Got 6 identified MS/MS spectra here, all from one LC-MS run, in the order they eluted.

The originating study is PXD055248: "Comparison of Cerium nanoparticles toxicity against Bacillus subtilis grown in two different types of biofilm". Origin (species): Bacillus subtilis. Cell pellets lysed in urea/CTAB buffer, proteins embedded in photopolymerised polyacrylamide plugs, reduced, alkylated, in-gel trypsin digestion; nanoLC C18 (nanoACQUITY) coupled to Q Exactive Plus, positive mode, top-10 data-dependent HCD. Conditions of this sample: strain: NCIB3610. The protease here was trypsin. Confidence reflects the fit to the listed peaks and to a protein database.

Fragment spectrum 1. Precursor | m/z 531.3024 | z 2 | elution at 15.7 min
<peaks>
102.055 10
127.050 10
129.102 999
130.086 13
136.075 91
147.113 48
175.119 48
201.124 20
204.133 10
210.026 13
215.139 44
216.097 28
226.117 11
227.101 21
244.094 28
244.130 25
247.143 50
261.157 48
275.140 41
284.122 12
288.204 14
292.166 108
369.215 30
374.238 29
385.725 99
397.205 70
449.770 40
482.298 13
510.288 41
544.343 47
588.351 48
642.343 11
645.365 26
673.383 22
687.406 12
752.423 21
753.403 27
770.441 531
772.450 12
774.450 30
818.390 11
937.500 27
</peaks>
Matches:
  YKPEGLINK - very high, 99%
Precursor error: -1.4 ppm
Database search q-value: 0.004
Protein match: Probable chaperone CsaA (csaA, P37584)
Explained peaks: 102.06 (imm E) | 129.10 (y1-H2O) | 130.09 (y1-NH3) | 136.08 (imm Y) | 147.11 (y1) | 227.10 (PE internal) | 244.13 (y2-NH3) | 261.16 (y2) | 275.14 (b2-NH3) | 284.12 (PEG internal) | 292.17 (b2) | 374.24 (y3) | 385.73 (y7 2+) | 397.21 (PEGL internal) | 449.77 (y8 2+) | 544.34 (y5) | 673.38 (y6) | 752.42 (y7-H2O) | 753.40 (y7-NH3) | 770.44 (y7)

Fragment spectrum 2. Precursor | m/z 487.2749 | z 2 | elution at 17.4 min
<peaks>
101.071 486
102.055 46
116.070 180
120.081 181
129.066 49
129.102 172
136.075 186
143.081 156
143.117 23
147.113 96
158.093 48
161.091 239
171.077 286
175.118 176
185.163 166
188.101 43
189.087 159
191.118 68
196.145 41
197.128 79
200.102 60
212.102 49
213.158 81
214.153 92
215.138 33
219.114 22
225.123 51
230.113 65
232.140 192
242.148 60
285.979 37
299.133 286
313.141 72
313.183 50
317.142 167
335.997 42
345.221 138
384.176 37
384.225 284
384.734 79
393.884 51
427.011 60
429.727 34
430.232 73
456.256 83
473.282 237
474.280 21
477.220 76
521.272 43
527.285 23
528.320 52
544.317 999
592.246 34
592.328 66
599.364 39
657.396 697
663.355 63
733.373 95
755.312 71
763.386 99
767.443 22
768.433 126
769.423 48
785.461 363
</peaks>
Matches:
  STQIAQLGR - very high, 99%
Precursor error: +0.0 ppm
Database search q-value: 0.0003
Protein match: Chaperonin GroEL (groEL, P28598)
Explained peaks: 101.07 (imm Q) | 158.09 (y1-NH3) | 161.09 (a2) | 171.08 (b2-H2O) | 175.12 (y1) | 189.09 (b2) | 200.10 (AQ internal) | 212.10 (TQ-H2O internal) | 214.15 (QI-CO internal) | 230.11 (TQ internal) | 232.14 (y2) | 242.15 (QI internal) | 299.13 (b3-H2O) | 313.18 (QIA internal) | 317.14 (b3) | 345.22 (y3) | 430.23 (b4) | 456.26 (y4-NH3) | 473.28 (y4) | 527.29 (y5-NH3) | 544.32 (y5) | 657.40 (y6) | 768.43 (y7-NH3) | 785.46 (y7)

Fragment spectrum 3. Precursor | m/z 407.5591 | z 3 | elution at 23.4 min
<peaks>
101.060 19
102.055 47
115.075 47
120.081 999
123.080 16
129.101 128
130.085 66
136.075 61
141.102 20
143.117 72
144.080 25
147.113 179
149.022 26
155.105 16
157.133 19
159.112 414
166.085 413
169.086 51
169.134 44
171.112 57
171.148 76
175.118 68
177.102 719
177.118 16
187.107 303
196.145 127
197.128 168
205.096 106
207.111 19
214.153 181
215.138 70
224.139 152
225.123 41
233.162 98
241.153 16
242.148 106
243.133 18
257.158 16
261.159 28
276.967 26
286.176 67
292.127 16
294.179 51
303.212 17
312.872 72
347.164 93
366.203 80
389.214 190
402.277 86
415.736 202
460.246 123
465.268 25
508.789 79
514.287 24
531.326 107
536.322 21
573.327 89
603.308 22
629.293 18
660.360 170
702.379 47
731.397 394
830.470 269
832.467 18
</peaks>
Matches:
  GFSVVAEEVRK - very high, 99%
Precursor error: -0.5 ppm
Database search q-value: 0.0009
Explained peaks: 102.06 (imm E) | 120.08 (imm F) | 129.10 (y1-H2O) | 130.09 (y1-NH3) | 143.12 (VA-CO internal) | 147.11 (y1) | 159.11 (SV-CO internal) | 171.11 (VA internal) | 177.10 (a2) | 187.11 (SV internal) | 205.10 (b2) | 257.16 (y4-H2O 2+) | 286.18 (SVV internal) | 292.13 (b3) | 303.21 (y2) | 366.20 (y6 2+) | 402.28 (y3) | 415.74 (y7 2+) | 465.27 (y8 2+) | 508.79 (y9 2+) | 514.29 (y4-NH3) | 531.33 (y4) | 573.33 (y10-H2O 2+) | 660.36 (y5) | 731.40 (y6) | 830.47 (y7)

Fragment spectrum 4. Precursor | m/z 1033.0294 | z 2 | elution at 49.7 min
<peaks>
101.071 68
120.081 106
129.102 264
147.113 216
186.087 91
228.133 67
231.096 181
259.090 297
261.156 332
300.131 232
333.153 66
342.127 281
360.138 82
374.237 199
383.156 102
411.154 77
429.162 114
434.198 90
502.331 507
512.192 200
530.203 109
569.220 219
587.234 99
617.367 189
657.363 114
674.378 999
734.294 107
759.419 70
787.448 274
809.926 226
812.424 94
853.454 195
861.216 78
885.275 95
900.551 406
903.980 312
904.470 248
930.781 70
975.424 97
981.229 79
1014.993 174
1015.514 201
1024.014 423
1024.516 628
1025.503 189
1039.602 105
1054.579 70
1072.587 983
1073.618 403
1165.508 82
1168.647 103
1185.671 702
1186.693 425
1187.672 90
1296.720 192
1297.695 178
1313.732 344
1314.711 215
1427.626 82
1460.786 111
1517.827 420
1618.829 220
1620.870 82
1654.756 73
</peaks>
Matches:
  EETSTGFQLGDLIGDKLNK - very high, 99%
Precursor error: +3.3 ppm
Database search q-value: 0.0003
Protein match: Small ribosomal subunit protein bS1 homolog (ypfD, P38494)
Explained peaks: 101.07 (imm Q) | 120.08 (imm F) | 129.10 (y1-H2O) | 147.11 (y1) | 228.13 (LN internal) | 231.10 (a2) | 259.09 (b2) | 261.16 (y2) | 333.15 (GFQ internal) | 342.13 (b3-H2O) | 360.14 (b3) | 374.24 (y3) | 429.16 (b4-H2O) | 434.20 (TGFQ internal) | 502.33 (y4) | 530.20 (b5-H2O) | 587.23 (b6-H2O) | 617.37 (y5) | 657.36 (y12 2+) | 674.38 (y6) | 734.29 (b7-H2O) | 759.42 (y14 2+) | 787.45 (y7) | 809.93 (y15 2+) | 853.45 (y16 2+) | 900.55 (y8) | 903.98 (y17 2+) | 975.42 (b9-H2O) | 1024.01 (precursor-H2O 2+) | 1024.52 (precursor-NH3 2+) | 1054.58 (y10-H2O) | 1072.59 (y10) | 1165.51 (b11) | 1168.65 (y11-NH3) | 1185.67 (y11) | 1296.72 (y12-NH3) | 1313.73 (y12) | 1460.79 (y13) | 1517.83 (y14)

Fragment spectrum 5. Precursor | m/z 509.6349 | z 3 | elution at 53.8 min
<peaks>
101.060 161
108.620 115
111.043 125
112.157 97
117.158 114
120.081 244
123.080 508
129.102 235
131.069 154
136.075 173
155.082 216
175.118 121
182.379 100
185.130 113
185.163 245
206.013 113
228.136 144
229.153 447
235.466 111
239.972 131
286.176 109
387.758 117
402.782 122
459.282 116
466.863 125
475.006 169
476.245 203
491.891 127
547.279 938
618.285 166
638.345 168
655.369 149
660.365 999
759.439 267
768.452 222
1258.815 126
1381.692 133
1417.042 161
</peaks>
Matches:
  LNVSGLALVIANTNK - high, 90%
Precursor error: +0.1 ppm
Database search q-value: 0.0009
Protein match: Galactokinase (galK, P39574)
Explained peaks: 129.10 (y1-H2O) | 228.14 (b2) | 476.25 (y4) | 547.28 (y5) | 638.35 (b7-NH3) | 655.37 (b7) | 660.37 (y6) | 759.44 (y7) | 768.45 (b8)

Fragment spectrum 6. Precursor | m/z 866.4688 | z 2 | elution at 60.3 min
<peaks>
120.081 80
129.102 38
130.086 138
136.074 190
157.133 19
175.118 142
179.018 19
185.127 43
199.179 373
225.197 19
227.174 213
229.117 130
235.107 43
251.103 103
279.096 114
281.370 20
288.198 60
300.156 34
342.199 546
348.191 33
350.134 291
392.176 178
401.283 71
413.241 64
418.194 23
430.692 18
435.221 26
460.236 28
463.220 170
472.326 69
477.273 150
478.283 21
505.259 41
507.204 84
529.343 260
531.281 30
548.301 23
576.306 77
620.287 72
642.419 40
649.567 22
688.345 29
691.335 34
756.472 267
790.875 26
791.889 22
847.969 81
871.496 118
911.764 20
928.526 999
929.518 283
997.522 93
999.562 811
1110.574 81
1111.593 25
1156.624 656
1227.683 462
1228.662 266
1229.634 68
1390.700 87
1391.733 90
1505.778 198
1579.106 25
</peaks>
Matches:
  LLDYAEAGDNIGVLLR - high, 90%
Precursor error: +1.6 ppm
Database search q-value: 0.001
Protein match: Elongation factor Tu (tuf, A0AAX3RQ97)
Explained peaks: 136.07 (imm Y) | 175.12 (y1) | 199.18 (a2) | 227.17 (b2) | 288.20 (y2) | 342.20 (b3) | 350.13 (DYA internal) | 392.18 (LDY internal) | 401.28 (y3) | 505.26 (b4) | 548.30 (a5) | 576.31 (b5) | 1156.62 (y11) | 1227.68 (y12) | 1390.70 (y13) | 1505.78 (y14)